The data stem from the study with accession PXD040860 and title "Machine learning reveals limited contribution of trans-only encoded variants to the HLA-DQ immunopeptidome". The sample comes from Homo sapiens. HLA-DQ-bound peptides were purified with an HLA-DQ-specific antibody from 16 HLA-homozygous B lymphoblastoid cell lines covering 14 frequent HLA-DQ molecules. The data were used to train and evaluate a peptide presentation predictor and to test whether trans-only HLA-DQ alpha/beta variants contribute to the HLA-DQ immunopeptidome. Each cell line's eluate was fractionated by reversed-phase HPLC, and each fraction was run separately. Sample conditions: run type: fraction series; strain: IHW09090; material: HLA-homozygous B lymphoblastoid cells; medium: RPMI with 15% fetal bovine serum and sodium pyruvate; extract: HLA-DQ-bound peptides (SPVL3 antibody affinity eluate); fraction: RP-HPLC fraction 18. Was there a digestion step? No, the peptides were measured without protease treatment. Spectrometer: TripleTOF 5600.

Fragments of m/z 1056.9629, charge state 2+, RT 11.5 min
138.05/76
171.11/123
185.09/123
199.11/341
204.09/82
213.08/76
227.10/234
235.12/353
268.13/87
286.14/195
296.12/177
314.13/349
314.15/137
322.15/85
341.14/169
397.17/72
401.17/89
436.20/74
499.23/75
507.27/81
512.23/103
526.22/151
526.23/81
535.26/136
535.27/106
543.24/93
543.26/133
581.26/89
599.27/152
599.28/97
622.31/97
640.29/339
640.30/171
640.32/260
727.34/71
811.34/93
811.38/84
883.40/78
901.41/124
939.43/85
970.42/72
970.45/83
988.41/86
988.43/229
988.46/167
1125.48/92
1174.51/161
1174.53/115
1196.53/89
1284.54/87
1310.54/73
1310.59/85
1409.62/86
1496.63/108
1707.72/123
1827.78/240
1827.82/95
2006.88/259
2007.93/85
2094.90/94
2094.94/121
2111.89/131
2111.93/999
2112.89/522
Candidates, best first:
1. TPSPESPDQWSSSSPHSNVS - firm, 99%
PTMs: none; Calculated monoisotopic mass: 2111.9032 Da; Share of listed intensity explained: 42%; Bonds covered: 12 of 19; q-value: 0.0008; From protein: Neurogenic locus notch homolog protein 1 (NOTCH1, P46531); Organism: Homo sapiens; Residues whose order the peaks leave open: T1-P2, P4-E5, P7-D8, S17-S20
Peak annotations:
138.05/76 = unknown
171.11/123 = a2
185.09/123 = unknown
199.11/341 = b2
204.09/82 = unknown
213.08/76 = unknown
227.10/234 = unknown
235.12/353 = unknown
268.13/87 = b3-H2O
286.14/195 = b3
296.12/177 = int. SPE-H2O
314.13/349 = int. SPE
314.15/137 = unknown
322.15/85 = int. SPH
341.14/169 = int. PDQ
397.17/72 = unknown
401.17/89 = int. SPES
436.20/74 = unknown
499.23/75 = unknown
507.27/81 = unknown
512.23/103 = b5
526.22/151 = int. PESPD
526.23/81 = y5-NH3
535.26/136 = unknown
535.27/106 = unknown
543.24/93 = unknown
543.26/133 = y5
581.26/89 = b6-H2O
599.27/152 = b6
599.28/97 = unknown
622.31/97 = y6-H2O
640.29/339 = unknown
640.30/171 = y6
640.32/260 = unknown
727.34/71 = y7
811.34/93 = b8
811.38/84 = unknown
883.40/78 = y9-H2O
901.41/124 = y9
939.43/85 = unknown
970.42/72 = y10-H2O
970.45/83 = unknown
988.41/86 = unknown
988.43/229 = y10
988.46/167 = unknown
1125.48/92 = b10
1174.51/161 = y11
1174.53/115 = unknown
1196.53/89 = unknown
1284.54/87 = y12-H2O
1310.54/73 = unknown
1310.59/85 = unknown
1409.62/86 = unknown
1496.63/108 = y14-H2O
1707.72/123 = b16
1827.78/240 = y17
1827.82/95 = unknown
2006.88/259 = unknown
2007.93/85 = unknown
2094.90/94 = unknown
2094.94/121 = unknown
2111.89/131 = unknown
2111.93/999 = unknown
2112.89/522 = unknown